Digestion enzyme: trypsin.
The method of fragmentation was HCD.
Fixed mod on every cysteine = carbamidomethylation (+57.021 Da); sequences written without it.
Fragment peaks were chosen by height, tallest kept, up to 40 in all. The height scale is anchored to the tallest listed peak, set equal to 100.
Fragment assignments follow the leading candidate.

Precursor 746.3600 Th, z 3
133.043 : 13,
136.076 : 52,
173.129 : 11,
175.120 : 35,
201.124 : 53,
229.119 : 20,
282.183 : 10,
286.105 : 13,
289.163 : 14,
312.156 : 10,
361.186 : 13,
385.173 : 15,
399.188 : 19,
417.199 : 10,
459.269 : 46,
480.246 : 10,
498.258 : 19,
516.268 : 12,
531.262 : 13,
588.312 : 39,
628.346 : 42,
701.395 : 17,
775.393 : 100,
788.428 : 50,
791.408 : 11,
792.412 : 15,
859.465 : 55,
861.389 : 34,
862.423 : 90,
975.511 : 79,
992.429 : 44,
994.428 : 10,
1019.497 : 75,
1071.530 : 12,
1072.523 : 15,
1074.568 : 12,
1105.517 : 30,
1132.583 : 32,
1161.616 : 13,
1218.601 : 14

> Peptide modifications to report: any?
Yes. Modification list: oxidation on M1.

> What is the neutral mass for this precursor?
Result 2236.058 Da; calc: (m/z − 1.00728) × 3.

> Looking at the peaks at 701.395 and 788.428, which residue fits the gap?
A difference of 87.033 is observed; it matches serine (S), residue mass 87.032.

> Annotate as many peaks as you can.
* 175.120 = y1
* 289.163 = y2
* 459.269 = y4
* 588.312 = y5
* 701.395 = y6
* 788.428 = y7
* 859.465 = y8
* 1019.497 = y9
* 1132.583 = y10
* 861.389 = b8
* 992.429 = b9
* 1105.517 = b10
* 1218.601 = b11
* 173.129 = internal SI-CO
* 201.124 = internal SI
* 229.119 = internal VE
* 133.043 = imm C(cam)

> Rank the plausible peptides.
M(+15.99)RGVESQGMLLCASIEGINR
Estimated confidence: 0.85
Alternatives: MRGVESQGM(+15.99)LLCASIEGINR (0.05)
Positional isomers that this scan does not fully resolve.